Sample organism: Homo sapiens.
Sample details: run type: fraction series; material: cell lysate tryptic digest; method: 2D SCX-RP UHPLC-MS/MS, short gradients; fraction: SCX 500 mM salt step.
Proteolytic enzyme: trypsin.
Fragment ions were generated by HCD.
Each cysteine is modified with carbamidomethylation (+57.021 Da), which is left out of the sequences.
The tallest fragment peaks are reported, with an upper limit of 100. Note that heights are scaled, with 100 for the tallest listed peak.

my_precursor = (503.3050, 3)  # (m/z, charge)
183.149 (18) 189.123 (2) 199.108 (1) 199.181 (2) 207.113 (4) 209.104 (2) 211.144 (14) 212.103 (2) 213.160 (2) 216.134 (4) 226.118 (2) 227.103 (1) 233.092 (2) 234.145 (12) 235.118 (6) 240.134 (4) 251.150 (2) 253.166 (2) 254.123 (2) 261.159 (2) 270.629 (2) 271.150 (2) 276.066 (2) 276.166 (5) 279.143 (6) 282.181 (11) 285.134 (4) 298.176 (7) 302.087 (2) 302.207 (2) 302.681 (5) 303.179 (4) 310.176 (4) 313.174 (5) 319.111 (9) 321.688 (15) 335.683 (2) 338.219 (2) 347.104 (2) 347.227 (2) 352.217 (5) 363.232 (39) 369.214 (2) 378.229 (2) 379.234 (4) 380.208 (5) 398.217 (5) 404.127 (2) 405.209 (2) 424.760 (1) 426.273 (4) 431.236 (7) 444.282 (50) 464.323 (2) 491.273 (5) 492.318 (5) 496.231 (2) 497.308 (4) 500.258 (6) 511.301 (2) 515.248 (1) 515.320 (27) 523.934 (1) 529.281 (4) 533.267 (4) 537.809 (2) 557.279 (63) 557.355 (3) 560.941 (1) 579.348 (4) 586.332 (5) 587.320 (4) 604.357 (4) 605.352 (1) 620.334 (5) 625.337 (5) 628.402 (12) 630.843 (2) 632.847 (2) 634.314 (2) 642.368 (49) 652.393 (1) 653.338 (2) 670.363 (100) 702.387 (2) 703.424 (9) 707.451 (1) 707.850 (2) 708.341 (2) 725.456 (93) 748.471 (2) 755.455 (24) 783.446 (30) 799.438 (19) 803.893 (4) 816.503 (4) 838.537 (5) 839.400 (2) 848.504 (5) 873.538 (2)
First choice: NRTQGIIPLAPISK
Match probability: 99%
Mods: none
Formula: C67H118N20O19
Precursor error: +3.3 ppm
Backbone bonds with an ion: 10 of 13
Protein match: Integrator complex subunit 13 (INTS13, Q9NVM9)
Taxon: Homo sapiens
Residues the ladder does not order: N1-R2, T3-Q4, S13-K14
Interpreted peaks: int IP-CO 183.149; int IP 211.144; y2-H2O 216.134; y2 234.145; b2-NH3 254.123; b5-NH3++ 270.629; b2 271.150; b5++ 279.143; int PLA 282.181; int PIS 298.176; b6++ 335.683; y3 347.227; y7++ 363.232; int APIS 369.214; int PLAP 379.234; y4-H2O 426.273; y4 444.282; int PLAPI 492.318; b4 500.258; y5 515.320; a5 529.281; b5 557.279; int PLAPIS 579.348; y6 628.402; a6 642.368; b6-NH3 653.338; b6 670.363; y7-H2O 707.451; y7 725.456; a7 755.455; b7 783.446; y8 838.537